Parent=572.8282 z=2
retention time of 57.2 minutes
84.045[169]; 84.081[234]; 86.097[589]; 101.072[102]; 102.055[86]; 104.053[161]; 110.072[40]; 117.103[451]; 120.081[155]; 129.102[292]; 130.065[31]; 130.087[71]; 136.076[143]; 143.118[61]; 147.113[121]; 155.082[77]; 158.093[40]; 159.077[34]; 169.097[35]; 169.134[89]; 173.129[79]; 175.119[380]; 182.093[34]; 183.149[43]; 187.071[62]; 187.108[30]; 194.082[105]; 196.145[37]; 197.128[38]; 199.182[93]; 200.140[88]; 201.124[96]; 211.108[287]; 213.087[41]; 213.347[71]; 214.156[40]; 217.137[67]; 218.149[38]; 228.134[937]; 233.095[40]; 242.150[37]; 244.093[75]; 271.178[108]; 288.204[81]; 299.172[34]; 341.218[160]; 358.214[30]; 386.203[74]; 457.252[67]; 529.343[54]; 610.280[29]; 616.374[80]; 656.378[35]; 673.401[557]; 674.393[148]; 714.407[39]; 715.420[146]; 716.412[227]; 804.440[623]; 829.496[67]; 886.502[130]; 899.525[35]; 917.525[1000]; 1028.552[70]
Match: VQLMGSGAILR (99%)
Mods: none | Formula: C49H89N15O14S | Calculated mass: 1143.6434 Da | Precursor error: -1.4 ppm | Bonds covered: 7 of 10 | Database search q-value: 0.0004 | Order not fixed by the main ion series: V1-Q2, G7-I9
Annotated peaks: y9 (917.525); b2 (228.134); y8 (804.440); imm(L/I) (86.097); y7 (673.401); y1 (175.119); b2-NH3 (211.108); imm(Q-NH3) (84.045); imm(M) (104.053); b3 (341.218); y2-NH3 (271.178); imm(Q) (101.072); a2 (200.140); y2 (288.204); y6 (616.374); y10-NH3 (1028.552); y5 (529.343); y1-NH3 (158.093); internal QL-CO (214.156); internal QL (242.150); y7-NH3 (656.378)

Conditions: The material is from Hyphomicrobium sp. MC8b. Conditions of this sample: strain: MC8b; material: cells; medium: mineral minimal medium; time: exponential phase; genome: PRJEB40967. The protein sample was treated with trypsin for digestion. Run on Q Exactive HF.